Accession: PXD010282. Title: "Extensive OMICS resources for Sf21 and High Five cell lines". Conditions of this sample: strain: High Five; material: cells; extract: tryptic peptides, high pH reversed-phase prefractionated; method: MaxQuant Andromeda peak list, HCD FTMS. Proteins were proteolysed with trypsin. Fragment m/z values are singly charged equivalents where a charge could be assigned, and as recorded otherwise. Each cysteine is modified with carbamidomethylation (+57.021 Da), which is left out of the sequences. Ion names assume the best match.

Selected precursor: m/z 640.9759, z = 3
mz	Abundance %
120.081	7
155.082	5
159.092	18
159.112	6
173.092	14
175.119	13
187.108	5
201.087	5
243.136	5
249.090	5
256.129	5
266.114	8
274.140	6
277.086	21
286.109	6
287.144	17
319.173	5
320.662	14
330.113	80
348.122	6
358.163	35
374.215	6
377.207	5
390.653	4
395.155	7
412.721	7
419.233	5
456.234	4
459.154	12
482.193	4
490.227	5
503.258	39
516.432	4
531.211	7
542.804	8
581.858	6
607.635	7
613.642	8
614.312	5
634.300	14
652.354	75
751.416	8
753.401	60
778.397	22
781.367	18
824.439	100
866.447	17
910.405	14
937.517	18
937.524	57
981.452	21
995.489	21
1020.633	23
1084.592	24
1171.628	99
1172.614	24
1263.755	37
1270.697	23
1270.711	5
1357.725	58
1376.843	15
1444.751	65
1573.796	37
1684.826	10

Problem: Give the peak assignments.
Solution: 175.119 -> y1 +R | 374.215 -> y3 +QA | 503.258 -> y4 +E | 320.662 -> y5++ +H | 753.401 -> y6 +L | 377.207 -> y6++ | 824.439 -> y7 +A | 412.721 -> y7++ | 937.524 -> y8 +L | 1084.592 -> y9 +F | 542.804 -> y9++ | 1171.628 -> y10 +S | 1270.697 -> y11 +V | 1357.725 -> y12 +S | 1444.751 -> y13 +S | 1573.796 -> y14 +E | 201.087 -> b2 +EA | 348.122 -> b3 +M(ox) | 778.397 -> y14-H2O++ | 330.113 -> b3-H2O | 459.154 -> b4-H2O | 173.092 -> a2 | 159.112 -> int(SV-CO) | 187.108 -> int(SV) | 249.090 -> int(M(ox)E-CO) | 256.129 -> int(SSV-H2O) | 274.140 -> int(SSV) | 277.086 -> int(M(ox)E) | 419.233 -> int(SFLA) | 120.081 -> immonium F

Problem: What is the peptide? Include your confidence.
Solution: EAM(ox)ESSVSFLALHEQAR
P(correct): 0.99

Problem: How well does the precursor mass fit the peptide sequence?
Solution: A theoretical m/z of 640.9755 puts the error at +0.6 ppm.